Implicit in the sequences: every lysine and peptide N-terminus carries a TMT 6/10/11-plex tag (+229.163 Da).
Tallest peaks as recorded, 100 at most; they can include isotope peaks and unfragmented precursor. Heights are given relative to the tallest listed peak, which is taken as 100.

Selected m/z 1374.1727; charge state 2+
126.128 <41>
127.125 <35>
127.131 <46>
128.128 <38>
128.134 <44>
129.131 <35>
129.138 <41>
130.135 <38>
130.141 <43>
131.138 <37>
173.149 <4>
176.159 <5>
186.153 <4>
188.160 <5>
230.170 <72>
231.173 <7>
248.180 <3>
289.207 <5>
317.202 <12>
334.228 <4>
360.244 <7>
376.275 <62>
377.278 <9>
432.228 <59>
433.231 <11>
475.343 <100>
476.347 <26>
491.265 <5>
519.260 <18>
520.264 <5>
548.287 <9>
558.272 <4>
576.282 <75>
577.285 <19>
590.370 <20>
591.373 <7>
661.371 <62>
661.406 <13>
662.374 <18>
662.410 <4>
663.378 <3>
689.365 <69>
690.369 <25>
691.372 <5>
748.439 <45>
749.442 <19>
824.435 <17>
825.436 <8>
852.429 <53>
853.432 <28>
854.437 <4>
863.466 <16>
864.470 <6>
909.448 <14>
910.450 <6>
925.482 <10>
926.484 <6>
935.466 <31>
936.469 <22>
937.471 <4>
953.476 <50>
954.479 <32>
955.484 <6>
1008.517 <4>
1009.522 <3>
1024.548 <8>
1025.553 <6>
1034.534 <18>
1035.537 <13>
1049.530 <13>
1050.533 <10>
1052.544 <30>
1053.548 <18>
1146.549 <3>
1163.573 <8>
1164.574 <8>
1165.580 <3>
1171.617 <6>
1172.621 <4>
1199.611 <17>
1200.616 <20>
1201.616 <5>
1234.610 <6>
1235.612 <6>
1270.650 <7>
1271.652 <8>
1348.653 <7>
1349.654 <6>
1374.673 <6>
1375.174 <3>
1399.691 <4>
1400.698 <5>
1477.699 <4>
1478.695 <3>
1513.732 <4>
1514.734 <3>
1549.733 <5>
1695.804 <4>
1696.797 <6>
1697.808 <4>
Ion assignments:
| m/z | ion |
|---|---|
| 376.275 | y1 |
| 475.343 | y2 |
| 590.370 | y3 |
| 661.406 | y4 |
| 748.439 | y5 |
| 863.466 | y6 |
| 1049.530 | y8 |
| 1163.573 | y9 |
| 1234.610 | y10 |
| 1348.653 | y11 |
| 1477.699 | y12 |
| 1695.804 | y14 |
| 317.202 | b1 |
| 432.228 | b2 |
| 519.260 | b3 |
| 576.282 | b4 |
| 689.365 | b5 |
| 852.429 | b6 |
| 953.476 | b7 |
| 1052.544 | b8 |
| 1199.611 | b9 |
| 1270.650 | b10 |
| 1399.691 | b11 |
| 1513.732 | b12 |
| 1146.549 | y9-NH3 |
| 558.272 | b4-H2O |
| 935.466 | b7-H2O |
| 1034.534 | b8-H2O |
| 289.207 | a1 |
| 491.265 | a3 |
| 548.287 | a4 |
| 661.371 | a5 |
| 824.435 | a6 |
| 925.482 | a7 |
| 1024.548 | a8 |
| 1171.617 | a9 |
| 230.170 | intact tag |
| 126.128 | tag reporter |
| 127.125 | tag reporter |
| 127.131 | tag reporter |
| 128.128 | tag reporter |
| 128.134 | tag reporter |
| 129.131 | tag reporter |
| 129.138 | tag reporter |
| 130.135 | tag reporter |
| 130.141 | tag reporter |
| 131.138 | tag reporter |
| 231.173 | intact tag isotope |
| 377.278 | y1 isotope |
| 433.231 | b2 isotope |
| 476.347 | y2 isotope |
| 520.264 | b3 isotope |
| 577.285 | b4 isotope |
| 591.373 | y3 isotope |
| 662.374 | a5 isotope |
| 662.410 | y4 isotope |
| 663.378 | a5 2nd isotope |
| 690.369 | b5 isotope |
| 691.372 | b5 2nd isotope |
| 749.442 | y5 isotope |
| 825.436 | a6 isotope |
| 853.432 | b6 isotope |
| 854.437 | b6 2nd isotope |
| 864.470 | y6 isotope |
| 926.484 | a7 isotope |
| 936.469 | b7-H2O isotope |
| 937.471 | b7-H2O 2nd isotope |
| 954.479 | b7 isotope |
| 955.484 | b7 2nd isotope |
| 1025.553 | a8 isotope |
| 1035.537 | b8-H2O isotope |
| 1050.533 | y8 isotope |
| 1053.548 | b8 isotope |
| 1164.574 | y9 isotope |
| 1165.580 | y9 2nd isotope |
| 1172.621 | a9 isotope |
| 1200.616 | b9 isotope |
| 1201.616 | b9 2nd isotope |
| 1235.612 | y10 isotope |
| 1271.652 | b10 isotope |
| 1349.654 | y11 isotope |
| 1400.698 | b11 isotope |
| 1478.695 | y12 isotope |
| 1514.734 | b12 isotope |
| 1696.797 | y14 isotope |
| 1697.808 | y14 2nd isotope |
Sequence: SDSGIYTVFAENANGEDSADVK
Estimated confidence: 0.99
Monoisotopic mass: 2746.3339 Da
Taxon: Drosophila melanogaster
Precursor neutral mass: 2746.331 Da
Stretches of unproven order: G15-E16

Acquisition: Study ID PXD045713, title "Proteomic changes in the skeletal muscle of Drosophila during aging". The sample analysed here came from Drosophila melanogaster. Sample conditions: run type: fraction series; strain: w1118; material: thorax (skeletal muscle), male; mixed conditions: age 1 week and 8 weeks; fraction: 8. Digestion: trypsin. Spectra from Orbitrap Fusion, fragmentation method HCD.